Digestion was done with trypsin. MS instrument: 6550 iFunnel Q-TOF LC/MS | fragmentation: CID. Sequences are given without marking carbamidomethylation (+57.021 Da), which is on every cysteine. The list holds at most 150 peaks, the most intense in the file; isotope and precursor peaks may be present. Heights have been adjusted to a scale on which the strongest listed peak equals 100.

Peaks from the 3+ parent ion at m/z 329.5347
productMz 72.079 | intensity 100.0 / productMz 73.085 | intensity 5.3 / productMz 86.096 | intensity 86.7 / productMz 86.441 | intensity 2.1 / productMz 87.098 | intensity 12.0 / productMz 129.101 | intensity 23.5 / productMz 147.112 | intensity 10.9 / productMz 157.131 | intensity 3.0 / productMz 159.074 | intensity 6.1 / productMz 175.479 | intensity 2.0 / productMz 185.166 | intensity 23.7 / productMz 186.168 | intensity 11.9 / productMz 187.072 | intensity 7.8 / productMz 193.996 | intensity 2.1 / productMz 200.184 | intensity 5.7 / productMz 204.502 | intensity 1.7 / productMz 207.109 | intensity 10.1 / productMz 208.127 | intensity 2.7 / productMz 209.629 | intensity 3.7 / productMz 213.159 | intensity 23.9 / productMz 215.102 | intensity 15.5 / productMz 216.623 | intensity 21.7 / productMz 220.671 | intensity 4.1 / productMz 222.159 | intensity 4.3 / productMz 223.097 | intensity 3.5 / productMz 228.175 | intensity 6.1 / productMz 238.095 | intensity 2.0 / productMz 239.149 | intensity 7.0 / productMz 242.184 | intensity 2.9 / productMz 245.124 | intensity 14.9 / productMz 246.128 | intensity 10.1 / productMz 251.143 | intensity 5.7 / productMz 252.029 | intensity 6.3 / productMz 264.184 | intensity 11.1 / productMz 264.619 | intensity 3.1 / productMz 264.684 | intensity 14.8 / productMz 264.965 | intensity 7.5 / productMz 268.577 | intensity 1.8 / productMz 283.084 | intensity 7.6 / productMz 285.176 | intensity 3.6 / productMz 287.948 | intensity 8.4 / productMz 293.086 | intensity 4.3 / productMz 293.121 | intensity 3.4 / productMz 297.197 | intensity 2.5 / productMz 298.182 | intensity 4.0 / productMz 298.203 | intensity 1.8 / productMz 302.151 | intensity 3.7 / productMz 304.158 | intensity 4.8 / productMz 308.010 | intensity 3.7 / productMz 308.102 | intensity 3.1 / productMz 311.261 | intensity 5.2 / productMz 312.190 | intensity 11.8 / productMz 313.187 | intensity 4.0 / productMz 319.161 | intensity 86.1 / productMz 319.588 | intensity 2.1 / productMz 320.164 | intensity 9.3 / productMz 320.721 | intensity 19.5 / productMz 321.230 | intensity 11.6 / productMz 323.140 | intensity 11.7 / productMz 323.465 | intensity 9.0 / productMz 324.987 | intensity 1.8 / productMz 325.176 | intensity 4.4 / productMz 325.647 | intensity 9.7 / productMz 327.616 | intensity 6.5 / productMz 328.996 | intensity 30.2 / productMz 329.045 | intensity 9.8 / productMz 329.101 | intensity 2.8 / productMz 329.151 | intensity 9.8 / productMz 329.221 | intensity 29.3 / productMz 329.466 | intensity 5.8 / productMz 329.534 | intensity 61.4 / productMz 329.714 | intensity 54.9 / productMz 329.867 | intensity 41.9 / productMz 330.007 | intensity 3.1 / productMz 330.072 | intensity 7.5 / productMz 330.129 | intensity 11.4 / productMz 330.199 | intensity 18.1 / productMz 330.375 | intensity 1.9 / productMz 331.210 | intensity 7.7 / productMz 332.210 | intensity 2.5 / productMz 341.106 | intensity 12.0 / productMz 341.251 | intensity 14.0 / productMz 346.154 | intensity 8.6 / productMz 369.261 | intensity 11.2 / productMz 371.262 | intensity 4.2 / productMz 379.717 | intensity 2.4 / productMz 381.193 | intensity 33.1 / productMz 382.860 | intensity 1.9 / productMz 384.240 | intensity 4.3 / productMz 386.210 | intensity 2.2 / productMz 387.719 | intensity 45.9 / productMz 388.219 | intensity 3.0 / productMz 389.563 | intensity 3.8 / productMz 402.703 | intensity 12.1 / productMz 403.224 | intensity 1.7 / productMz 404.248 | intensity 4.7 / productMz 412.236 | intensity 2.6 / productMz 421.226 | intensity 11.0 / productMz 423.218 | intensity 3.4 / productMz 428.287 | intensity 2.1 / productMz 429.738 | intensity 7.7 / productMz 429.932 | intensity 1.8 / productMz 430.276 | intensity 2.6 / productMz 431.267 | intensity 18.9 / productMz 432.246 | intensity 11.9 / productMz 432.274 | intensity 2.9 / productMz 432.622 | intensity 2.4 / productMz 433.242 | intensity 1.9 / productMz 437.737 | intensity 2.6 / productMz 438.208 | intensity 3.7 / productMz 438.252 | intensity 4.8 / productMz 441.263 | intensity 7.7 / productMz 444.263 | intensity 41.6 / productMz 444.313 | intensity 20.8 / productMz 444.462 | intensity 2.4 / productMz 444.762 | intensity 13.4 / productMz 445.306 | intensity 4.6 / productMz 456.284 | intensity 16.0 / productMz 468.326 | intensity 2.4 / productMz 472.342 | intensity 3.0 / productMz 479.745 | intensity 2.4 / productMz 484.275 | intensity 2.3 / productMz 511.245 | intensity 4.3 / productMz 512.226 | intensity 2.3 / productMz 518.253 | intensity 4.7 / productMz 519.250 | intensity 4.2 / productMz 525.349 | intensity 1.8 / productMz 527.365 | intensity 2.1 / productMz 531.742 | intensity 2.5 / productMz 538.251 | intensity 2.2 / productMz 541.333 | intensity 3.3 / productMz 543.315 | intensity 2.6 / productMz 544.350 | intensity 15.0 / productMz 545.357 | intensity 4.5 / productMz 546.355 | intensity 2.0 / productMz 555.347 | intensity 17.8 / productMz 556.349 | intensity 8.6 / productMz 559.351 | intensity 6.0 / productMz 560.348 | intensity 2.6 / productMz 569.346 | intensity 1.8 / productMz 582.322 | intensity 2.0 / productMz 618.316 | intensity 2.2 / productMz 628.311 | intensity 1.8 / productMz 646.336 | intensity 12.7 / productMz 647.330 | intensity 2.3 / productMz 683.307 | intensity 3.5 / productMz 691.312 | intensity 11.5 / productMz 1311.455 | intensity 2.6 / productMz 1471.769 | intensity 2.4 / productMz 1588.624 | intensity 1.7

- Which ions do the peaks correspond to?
  y1 147.112
y3 319.161
y4 432.246
y4 2+ 216.623
y6 646.336
y7 2+ 387.719
y8 2+ 444.263
b2 213.159
b3 341.251
b4 456.284
b5 555.347
y1-H2O 129.101
b8-NH3 2+ 412.236
a2 185.166
a4 428.287
precursor 3+ 329.534
internal DV 215.102
internal IK 242.184
immonium V 72.079
immonium L/I 86.096
immonium L/I isotope 87.098
y3 isotope 320.164
precursor 3+ isotope 329.867
y7 2+ isotope 388.219
y8 2+ isotope 444.762
b5 isotope 556.349

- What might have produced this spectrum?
  VIKDVLGDK
Chance of being right: 99%
Also possible: nothing close

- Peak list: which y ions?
  y1, y3, y4, y6, y7 and y8.

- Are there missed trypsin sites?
  Cleavage did not occur after K3; the total is 1.